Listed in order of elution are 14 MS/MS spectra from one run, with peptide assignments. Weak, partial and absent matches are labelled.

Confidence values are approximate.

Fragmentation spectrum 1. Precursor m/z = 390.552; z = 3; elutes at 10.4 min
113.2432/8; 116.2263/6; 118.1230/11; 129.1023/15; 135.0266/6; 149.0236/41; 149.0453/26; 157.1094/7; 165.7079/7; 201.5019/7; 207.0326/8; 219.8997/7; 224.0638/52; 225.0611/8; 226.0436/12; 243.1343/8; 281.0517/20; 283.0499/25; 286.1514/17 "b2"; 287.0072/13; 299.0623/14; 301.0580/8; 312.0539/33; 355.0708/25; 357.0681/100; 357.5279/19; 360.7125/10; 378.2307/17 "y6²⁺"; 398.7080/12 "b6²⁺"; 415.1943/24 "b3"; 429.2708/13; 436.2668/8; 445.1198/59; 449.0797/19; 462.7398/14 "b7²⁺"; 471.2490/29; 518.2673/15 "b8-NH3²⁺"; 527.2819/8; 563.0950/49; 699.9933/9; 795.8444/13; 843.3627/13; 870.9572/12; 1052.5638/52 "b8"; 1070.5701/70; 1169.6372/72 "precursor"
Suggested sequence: REEPQRQKV (90%)

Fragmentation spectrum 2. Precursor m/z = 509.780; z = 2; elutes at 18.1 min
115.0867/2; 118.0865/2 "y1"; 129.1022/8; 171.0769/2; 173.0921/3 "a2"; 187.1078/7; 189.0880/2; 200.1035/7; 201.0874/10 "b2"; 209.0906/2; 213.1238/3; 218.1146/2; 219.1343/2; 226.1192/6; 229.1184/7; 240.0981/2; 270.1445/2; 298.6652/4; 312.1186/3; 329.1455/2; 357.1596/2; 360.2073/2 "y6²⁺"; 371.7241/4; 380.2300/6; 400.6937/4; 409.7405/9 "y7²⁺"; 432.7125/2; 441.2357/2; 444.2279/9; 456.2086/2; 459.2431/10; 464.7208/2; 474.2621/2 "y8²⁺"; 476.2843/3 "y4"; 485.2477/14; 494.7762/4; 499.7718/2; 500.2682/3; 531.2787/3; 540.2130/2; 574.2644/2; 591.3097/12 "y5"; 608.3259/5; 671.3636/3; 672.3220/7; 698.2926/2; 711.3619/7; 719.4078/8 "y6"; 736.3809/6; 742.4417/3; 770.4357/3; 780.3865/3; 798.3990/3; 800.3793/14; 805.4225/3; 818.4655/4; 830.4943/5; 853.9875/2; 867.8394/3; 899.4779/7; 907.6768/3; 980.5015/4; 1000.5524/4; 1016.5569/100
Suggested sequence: AEVKDTTRV (90%)

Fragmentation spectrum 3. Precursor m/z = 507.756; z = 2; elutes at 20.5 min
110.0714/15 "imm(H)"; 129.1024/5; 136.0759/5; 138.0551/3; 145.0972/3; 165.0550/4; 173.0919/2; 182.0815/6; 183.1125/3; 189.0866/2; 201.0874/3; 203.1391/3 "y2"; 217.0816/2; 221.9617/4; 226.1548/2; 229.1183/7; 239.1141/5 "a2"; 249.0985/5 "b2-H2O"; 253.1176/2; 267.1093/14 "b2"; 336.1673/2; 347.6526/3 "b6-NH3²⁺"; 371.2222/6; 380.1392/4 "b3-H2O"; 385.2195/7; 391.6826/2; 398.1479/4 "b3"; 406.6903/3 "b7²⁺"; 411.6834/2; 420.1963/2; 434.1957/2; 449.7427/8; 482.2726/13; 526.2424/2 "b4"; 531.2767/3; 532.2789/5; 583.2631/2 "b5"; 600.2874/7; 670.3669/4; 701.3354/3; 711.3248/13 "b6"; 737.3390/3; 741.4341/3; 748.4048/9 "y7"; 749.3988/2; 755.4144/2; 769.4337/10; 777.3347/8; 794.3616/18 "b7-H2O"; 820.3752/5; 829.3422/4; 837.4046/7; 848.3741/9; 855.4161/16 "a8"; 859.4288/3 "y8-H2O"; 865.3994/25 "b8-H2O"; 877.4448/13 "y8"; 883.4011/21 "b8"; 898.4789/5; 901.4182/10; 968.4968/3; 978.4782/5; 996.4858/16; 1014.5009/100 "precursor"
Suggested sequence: HEMKGQTAI (99%)

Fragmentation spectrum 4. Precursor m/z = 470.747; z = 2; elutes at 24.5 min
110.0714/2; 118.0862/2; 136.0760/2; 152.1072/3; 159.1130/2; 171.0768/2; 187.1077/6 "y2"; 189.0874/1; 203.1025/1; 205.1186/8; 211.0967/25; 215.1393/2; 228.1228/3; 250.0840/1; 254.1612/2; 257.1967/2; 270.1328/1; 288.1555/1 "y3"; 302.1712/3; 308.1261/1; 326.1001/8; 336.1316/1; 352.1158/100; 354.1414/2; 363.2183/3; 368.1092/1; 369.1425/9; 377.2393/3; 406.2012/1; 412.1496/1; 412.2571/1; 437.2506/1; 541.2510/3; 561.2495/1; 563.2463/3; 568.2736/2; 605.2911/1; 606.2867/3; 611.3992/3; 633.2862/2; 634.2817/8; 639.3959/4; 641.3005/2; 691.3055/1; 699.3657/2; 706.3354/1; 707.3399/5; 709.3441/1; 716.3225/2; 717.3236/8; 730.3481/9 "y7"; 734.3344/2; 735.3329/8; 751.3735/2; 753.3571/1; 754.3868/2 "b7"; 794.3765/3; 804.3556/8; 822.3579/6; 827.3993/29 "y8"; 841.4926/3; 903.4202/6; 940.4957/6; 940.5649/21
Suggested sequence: LPNGRDTPA (90%)

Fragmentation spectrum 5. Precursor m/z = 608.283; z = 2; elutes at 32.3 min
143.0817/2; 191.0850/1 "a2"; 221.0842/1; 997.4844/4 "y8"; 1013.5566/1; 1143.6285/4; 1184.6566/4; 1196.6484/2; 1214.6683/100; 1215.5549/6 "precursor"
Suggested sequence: SMDESVKEKY (60%)

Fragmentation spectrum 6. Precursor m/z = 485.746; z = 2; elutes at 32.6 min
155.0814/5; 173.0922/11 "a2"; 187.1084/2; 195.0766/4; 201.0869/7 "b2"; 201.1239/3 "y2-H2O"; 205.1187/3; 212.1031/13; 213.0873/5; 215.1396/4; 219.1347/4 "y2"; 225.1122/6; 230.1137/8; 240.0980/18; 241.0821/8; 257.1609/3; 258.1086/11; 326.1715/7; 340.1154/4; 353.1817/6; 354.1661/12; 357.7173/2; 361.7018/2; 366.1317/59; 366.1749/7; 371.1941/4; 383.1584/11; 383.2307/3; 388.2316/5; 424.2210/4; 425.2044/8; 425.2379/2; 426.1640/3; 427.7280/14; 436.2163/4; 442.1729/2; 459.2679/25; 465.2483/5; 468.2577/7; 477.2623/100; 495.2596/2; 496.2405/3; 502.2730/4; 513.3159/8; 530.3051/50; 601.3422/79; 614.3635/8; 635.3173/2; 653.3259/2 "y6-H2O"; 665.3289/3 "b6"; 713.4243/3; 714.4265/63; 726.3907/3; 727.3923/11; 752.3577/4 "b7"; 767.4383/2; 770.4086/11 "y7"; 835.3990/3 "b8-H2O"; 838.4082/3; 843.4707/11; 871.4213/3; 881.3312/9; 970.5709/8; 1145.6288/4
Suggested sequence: AEVEHVSTV (90%)
Further peaks fit a co-eluting peptide: QEIAAARNV [z=2] - b2 258.11, b3 371.19, y3 388.23, y4 459.27, y5 530.31, y6 601.34, y7 714.43, y8 843.47

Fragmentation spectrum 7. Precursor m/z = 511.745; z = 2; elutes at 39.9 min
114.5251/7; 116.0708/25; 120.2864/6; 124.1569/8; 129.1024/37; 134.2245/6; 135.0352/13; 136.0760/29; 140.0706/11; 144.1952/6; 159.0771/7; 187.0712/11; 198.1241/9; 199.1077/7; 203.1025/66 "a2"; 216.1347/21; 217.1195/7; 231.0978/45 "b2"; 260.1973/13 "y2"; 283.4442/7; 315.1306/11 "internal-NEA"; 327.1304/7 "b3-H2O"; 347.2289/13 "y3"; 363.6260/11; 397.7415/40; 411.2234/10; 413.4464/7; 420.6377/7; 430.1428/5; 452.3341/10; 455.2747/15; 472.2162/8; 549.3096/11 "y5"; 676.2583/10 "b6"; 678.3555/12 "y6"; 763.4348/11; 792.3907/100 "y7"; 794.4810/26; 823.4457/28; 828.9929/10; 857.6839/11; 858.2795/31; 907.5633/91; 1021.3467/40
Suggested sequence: TENEAMSKI (99%)

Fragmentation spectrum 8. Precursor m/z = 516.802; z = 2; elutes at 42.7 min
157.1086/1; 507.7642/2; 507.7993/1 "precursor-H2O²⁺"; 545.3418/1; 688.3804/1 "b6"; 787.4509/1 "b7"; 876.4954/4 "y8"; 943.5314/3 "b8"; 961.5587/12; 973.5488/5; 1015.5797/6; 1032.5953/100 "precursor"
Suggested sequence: RPYLSAVRA (90%)

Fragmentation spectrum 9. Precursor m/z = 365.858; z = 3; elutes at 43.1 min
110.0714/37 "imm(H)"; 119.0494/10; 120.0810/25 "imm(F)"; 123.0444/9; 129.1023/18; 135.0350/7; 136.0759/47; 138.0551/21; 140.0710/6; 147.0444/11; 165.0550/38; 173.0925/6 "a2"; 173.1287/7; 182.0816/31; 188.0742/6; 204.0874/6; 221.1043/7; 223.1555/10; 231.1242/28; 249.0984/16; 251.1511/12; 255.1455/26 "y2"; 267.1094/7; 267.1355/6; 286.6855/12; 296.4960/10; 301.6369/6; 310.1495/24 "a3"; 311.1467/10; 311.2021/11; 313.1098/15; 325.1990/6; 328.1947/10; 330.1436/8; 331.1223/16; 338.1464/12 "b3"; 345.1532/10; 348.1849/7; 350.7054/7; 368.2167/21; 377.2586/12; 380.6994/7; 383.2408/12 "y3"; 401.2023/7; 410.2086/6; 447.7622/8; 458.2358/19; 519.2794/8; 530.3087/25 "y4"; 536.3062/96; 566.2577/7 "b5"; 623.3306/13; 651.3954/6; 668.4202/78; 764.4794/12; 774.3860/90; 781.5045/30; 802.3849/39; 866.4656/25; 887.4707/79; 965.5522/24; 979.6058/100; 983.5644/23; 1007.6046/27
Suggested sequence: AEHLDFKHV (90%)

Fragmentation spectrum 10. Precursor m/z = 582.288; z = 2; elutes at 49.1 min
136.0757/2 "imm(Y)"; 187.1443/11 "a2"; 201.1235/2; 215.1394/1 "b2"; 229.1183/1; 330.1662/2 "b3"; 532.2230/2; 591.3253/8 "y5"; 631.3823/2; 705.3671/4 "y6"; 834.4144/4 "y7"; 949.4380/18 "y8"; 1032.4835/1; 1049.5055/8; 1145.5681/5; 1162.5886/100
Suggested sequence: TLDENPGVRY (90%)

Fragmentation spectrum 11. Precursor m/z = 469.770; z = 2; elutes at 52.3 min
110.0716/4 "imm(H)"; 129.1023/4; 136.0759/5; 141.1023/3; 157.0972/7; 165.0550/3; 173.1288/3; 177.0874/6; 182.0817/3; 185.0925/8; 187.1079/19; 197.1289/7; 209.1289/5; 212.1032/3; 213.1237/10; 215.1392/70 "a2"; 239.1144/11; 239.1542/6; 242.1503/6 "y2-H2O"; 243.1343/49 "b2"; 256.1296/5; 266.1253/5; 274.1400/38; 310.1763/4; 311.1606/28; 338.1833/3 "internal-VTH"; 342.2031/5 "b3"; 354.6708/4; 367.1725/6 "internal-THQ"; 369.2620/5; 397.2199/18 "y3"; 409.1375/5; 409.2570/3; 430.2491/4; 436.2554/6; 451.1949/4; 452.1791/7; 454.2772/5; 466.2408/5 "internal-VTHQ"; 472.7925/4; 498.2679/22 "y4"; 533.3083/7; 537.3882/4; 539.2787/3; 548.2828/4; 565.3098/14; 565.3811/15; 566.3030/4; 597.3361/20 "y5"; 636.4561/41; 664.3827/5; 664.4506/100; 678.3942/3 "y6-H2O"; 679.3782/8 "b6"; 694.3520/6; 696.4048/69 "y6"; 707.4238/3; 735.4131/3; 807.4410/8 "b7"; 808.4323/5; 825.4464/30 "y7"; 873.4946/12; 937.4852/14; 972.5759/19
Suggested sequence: IEVVTHQI (99%)
Further peaks fit a co-eluting peptide: LVRPVVPSA [z=2] - y2 177.09, y3 274.14, b3 369.26, b5 565.38, b6 664.45

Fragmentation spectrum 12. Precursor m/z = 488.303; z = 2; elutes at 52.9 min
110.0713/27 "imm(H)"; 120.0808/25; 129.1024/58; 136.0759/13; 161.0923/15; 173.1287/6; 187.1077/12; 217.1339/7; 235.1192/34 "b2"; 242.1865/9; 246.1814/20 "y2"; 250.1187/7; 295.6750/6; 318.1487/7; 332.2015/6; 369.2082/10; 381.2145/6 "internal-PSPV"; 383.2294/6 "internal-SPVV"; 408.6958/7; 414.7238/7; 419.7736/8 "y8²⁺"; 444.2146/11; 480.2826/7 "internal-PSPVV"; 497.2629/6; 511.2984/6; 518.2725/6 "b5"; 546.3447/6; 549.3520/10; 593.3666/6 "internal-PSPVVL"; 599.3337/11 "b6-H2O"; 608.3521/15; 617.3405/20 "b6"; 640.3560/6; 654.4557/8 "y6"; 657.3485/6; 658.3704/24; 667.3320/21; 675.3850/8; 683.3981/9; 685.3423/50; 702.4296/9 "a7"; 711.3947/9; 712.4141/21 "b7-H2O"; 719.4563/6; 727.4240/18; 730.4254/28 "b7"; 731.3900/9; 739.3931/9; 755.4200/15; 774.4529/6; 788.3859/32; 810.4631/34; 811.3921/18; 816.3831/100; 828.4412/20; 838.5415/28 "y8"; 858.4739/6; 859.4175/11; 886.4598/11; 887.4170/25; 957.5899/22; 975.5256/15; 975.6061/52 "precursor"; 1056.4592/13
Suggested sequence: HPSPVVLKV (99%)

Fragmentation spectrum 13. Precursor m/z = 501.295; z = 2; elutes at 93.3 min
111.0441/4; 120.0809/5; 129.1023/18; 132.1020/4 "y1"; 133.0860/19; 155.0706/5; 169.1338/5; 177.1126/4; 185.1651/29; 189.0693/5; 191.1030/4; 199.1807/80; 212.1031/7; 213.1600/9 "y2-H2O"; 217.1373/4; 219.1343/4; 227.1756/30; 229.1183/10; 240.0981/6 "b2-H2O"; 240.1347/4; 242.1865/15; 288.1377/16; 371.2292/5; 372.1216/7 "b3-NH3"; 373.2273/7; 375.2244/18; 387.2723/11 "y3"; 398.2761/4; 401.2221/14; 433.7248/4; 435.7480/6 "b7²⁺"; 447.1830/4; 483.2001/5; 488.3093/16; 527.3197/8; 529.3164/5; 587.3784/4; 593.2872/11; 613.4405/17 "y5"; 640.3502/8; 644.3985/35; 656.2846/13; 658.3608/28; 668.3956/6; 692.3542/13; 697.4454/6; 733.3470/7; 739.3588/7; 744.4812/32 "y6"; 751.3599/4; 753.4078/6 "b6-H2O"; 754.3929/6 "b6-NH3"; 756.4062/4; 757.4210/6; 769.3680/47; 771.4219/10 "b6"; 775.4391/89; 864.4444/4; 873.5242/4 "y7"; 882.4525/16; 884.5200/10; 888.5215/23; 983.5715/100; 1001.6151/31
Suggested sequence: QEMLLRVI (90%)
Further peaks fit a co-eluting peptide: ILMGVLKEV [z=2] - b2 227.18, y3 375.22, y4 488.31, y5 587.38, y6 644.40, y7 775.44, y8 888.52

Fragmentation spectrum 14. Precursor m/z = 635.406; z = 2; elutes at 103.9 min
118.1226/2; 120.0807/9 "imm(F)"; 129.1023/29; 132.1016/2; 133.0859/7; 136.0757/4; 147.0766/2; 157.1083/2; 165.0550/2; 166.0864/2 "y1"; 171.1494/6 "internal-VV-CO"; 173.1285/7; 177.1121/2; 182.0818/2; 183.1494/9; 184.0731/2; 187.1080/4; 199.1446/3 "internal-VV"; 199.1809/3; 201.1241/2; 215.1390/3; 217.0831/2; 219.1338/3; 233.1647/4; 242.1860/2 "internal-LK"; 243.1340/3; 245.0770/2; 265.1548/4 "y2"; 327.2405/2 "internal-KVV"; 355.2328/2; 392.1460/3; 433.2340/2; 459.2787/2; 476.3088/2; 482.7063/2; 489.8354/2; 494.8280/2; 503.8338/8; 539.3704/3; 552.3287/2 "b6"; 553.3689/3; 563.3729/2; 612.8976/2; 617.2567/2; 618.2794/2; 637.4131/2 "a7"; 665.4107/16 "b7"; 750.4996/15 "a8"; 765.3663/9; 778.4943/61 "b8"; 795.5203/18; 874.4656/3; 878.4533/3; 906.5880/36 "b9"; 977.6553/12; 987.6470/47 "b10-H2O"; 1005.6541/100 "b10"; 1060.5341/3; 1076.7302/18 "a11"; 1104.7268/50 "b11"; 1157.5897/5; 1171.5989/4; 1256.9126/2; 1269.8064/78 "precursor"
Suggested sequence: RPLAGGLLKVVF (99%)

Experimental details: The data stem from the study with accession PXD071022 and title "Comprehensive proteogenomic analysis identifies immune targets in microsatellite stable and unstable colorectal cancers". The analysed material came from Homo sapiens. The sample: material: primary tumor tissue (large intestine); clinical group: mucinous adenocarcinoma; extract: HLA class I peptides (W6/32 immunoprecipitation). These are peptides measured without any protease digest. The spectra were recorded on Orbitrap Ascend.